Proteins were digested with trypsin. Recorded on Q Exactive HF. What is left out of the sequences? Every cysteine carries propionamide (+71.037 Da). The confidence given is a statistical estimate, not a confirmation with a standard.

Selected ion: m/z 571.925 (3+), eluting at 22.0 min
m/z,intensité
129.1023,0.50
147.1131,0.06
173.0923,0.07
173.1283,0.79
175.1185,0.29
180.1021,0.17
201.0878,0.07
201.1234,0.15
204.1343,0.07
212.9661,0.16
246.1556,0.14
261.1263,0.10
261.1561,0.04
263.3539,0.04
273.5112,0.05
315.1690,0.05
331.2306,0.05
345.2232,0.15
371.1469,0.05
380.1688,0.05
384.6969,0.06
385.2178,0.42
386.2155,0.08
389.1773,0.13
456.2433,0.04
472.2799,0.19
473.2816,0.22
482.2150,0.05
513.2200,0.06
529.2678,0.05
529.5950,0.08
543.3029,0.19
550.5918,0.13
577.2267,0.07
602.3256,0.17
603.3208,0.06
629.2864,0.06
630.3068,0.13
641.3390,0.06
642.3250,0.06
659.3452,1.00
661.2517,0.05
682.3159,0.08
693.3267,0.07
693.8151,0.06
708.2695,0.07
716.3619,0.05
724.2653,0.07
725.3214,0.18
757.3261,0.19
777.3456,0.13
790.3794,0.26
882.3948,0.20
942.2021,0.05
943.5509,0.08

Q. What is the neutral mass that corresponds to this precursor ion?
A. From (m/z − 1.00728) × 3 we get 1712.753 Da.

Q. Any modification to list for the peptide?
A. Yes, the peptide is modified: oxidation on M7 and oxidation on M8.

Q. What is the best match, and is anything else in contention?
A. {"SLKEGDM[Oxidation]M[Oxidation]MGEQVAR": "90%", "SLKEGDM[Oxidation]MM[Oxidation]GEQVAR": "10%"}
The doubt is over which residue is modified.

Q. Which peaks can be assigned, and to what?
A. 659.35 y6; 173.13 a2; 175.12 y1; 790.38 y7; 473.28 y4; 757.33 y13 2+; 725.32 y13-CH4SO 2+; 602.33 y5; 201.12 b2; 345.22 y3; 246.16 y2; 550.59 parent-CH4SO 3+; 389.18 b7 2+; 630.31 b6; 777.35 b7; 642.33 y6-NH3; 641.34 y6-H2O; 380.17 b7-H2O 2+

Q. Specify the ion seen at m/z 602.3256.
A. At m/z 602.3256: y5, corresponding to the last 5 residues (EQVAR), charge 1+.

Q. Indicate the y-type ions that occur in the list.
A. y1, y2, y3, y4, y5, y6, y7 and y13.

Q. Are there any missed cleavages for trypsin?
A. After K3; 1 in total.